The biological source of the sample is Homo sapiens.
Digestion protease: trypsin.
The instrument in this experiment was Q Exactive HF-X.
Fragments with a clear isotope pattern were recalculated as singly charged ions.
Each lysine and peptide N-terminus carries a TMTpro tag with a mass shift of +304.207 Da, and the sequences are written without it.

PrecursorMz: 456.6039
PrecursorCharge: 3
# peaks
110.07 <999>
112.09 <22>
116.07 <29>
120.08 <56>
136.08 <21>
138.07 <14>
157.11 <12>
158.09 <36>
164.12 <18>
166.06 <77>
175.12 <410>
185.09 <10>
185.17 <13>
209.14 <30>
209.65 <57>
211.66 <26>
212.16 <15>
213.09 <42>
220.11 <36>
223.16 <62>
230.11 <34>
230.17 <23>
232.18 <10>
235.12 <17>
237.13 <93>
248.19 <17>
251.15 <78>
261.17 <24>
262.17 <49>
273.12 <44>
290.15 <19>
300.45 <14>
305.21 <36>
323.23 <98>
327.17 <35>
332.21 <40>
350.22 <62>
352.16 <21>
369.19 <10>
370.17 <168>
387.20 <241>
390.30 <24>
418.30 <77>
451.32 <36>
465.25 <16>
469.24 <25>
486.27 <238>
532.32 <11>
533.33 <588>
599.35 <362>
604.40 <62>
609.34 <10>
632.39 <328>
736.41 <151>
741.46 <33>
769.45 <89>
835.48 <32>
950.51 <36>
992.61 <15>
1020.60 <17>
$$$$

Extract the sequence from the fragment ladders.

The precursor has m/z 456.6039 and charge 3+, which gives a neutral mass of 1366.790 Da.

y ions: C-terminus first, starting mass water plus a proton (19.018):
y1 175.12: +156.10 = R
y2 290.15: +115.03 = D
y3 387.20: +97.05 = P
y4 486.27: +99.07 = V
y5 599.35: +113.08 = L/I
y6 736.41: +137.06 = H
y7 835.48: +99.07 = V
y8 950.51: +115.03 = D
Delta mass, final y ion to intact peptide (MH+): 417.29 = L/I with the terminal +304.21

b series from the N-terminal end, starting value H+ (1.007):
b1 418.30: +417.29 = L/I with the terminal +304.21
b2 533.33: +115.03 = D
b3 632.39: +99.06 = V
b4 769.45: +137.06 = H

The peptide comes out as IDVHLVPDR, calculated mass 1366.789 Da. Telling L from I takes more than these masses.

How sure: confident
Peak annotations: 110.07: immonium H, 112.09: immonium R-NH3, 157.11: y1-H2O, 158.09: y1-NH3, 175.12: y1, 185.09: int PD-CO, 209.14: int VH-CO, 213.09: int PD, 223.16: int HL-CO, 237.13: int VH, 251.15: int HL, 273.12: y2-NH3, 290.15: y2, 305.21: cleaved tag, 350.22: int VHL, 352.16: int DVH, 369.19: y3-H2O, 370.17: y3-NH3, 387.20: y3, 390.30: a1, 418.30: b1, 465.25: int DVHL, 469.24: y4-NH3, 486.27: y4, 533.33: b2, 599.35: y5, 604.40: a3, 632.39: b3, 736.41: y6, 741.46: a4, 769.45: b4, 835.48: y7, 950.51: y8